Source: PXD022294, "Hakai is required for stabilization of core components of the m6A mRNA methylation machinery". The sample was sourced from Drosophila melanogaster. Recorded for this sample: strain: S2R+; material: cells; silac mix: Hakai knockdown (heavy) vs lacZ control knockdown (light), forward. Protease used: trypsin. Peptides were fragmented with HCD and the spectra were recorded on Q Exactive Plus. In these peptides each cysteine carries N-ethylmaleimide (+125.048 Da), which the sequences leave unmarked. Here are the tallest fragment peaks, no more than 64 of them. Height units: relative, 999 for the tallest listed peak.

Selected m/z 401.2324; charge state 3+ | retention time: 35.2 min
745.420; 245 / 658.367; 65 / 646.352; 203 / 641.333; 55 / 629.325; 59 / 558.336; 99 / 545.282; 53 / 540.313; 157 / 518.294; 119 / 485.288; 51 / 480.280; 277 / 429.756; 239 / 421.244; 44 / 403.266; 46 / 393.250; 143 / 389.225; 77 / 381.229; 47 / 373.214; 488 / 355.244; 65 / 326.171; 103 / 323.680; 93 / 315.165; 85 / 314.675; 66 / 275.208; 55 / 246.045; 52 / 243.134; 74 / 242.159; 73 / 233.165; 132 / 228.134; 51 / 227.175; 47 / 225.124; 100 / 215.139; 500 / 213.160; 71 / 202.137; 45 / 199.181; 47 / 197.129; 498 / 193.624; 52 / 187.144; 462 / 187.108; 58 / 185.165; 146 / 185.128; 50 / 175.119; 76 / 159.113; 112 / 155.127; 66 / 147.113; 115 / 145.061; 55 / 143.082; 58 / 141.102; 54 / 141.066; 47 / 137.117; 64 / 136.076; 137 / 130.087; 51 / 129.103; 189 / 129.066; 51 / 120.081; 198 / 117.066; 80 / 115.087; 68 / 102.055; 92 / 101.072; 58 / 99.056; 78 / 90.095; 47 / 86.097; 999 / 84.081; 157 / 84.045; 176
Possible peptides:
1. ELTLVQDQKK - 0.99
Calculated monoisotopic mass: 1200.6714 Da
Bonds covered: 8 of 9
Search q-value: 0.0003
Stretches of unproven order: E1-L2
Labelled peaks:
ion	m/z
y1+	147.113
y2+	275.208
y3+	403.266
y3++	202.137
y4+	518.294
y5+	646.352
y5++	323.680
y6+	745.420
y6++	373.214
y7++	429.756
y8++	480.280
b2+	243.134
y1-H2O+	129.103
y1-NH3+	130.087
y3-NH3++	193.624
y5-NH3+	629.325
y5-H2O++	314.675
y5-NH3++	315.165
y7-NH3++	421.244
b2-H2O+	225.124
b3-H2O+	326.171
a1+	102.055
a2+	215.139
internal LV-CO	185.165
internal LV	213.160
internal VQ	228.134
immonium E-H2O	84.045
immonium K-NH3	84.081
immonium L/I	86.097
immonium Q	101.072